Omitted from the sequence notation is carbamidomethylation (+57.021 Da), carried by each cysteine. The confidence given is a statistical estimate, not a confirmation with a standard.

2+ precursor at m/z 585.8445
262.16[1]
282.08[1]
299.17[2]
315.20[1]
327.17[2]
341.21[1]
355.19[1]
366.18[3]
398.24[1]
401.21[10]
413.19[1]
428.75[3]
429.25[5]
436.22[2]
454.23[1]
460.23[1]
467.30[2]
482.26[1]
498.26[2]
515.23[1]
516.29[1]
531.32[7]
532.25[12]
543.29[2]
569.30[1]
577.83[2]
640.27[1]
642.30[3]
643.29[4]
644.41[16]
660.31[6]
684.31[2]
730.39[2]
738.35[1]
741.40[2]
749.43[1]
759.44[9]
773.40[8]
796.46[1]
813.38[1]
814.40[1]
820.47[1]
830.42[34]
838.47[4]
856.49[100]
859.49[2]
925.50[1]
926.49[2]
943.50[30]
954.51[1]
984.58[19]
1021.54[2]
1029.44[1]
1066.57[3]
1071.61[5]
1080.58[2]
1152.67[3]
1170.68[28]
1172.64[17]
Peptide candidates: {"NLIADVEKLR": "90%"}
PTMs: none; Monoisotopic mass: 1169.6768 Da; Precursor error: -2.0 ppm; Explained intensity: 14%; Bond coverage: 3 of 9; Source protein: ELMO domain-containing protein 1 (ELMOD1, Q8N336); Residues: 114-123; Precursor neutral mass: 1169.674 Da; Residues whose order the peaks leave open: N1-I3, V6-R10
Assignments: 644.41: y5; 759.44: y6; 341.21: b3; 1170.68: precursor

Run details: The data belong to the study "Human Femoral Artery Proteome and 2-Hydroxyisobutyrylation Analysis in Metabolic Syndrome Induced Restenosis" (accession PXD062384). Sample source (organism): Homo sapiens. Proteins were cut into peptides with trypsin. Spectrometer: timsTOF Pro. Multiply charged fragments may be listed at their singly charged m/z, since the data were charge-deconvoluted.